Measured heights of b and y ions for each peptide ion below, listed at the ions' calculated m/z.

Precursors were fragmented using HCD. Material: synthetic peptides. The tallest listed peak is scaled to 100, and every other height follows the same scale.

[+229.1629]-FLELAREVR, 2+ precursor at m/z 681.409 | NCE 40
175.119,89 "y1" | 274.187,100 "y2" | 372.230,7 "y6^2+" | 377.239,59 "b1" | 403.230,17 "y3" | 480.297,25 "b6^2+" | 490.323,31 "b2" | 493.293,5 "y8^2+" | 544.819,14 "b7^2+" | 559.331,6 "y4"
594.353,15 "b8^2+" | 619.365,77 "b3" | 630.368,6 "y5" | 732.449,45 "b4" | 743.452,16 "y6" | 803.486,31 "b5" | 872.495,9 "y7" | 959.588,22 "b6" | 985.579,14 "y8" | 1088.630,19 "b7"

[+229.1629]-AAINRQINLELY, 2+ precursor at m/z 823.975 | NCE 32
182.081,4 "y1" | 295.165,4 "y2" | 301.207,7 "b1" | 372.244,5 "b2" | 442.269,3 "b6^2+" | 485.328,4 "b3" | 498.811,3 "b7^2+" | 555.833,15 "b8^2+" | 599.371,3 "b4" | 612.375,14 "b9^2+"
676.896,100 "b10^2+" | 733.438,42 "b11^2+" | 755.473,1 "b5" | 996.615,3 "b7" | 1048.579,1 "y8" | 1110.658,4 "b8" | 1162.621,4 "y9" | 1223.742,3 "b9" | 1275.706,4 "y10" | 1346.743,10 "y11"
1352.785,10 "b10"

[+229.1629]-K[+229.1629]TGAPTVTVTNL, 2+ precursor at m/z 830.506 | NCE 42
132.102,2 "y1" | 246.145,7 "y2" | 347.193,2 "y3" | 507.821,100 "b6^2+" | 557.355,36 "b7^2+" | 587.428,13 "b1" | 607.879,21 "b8^2+" | 657.413,1 "b9^2+" | 688.476,4 "b2" | 745.497,9 "b3"
816.534,19 "b4" | 1014.635,8 "b6" | 1113.703,4 "b7" | 1214.751,2 "b8"

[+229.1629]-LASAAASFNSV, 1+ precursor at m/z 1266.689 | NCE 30
319.161,2 "y3" | 343.254,38 "b1" | 414.291,41 "b2" | 501.323,44 "b3" | 553.262,1 "y5" | 572.361,70 "b4" | 643.398,100 "b5" | 714.435,85 "b6" | 801.467,54 "b7" | 948.535,12 "b8"
1062.578,23 "b9" | 1149.610,11 "b10"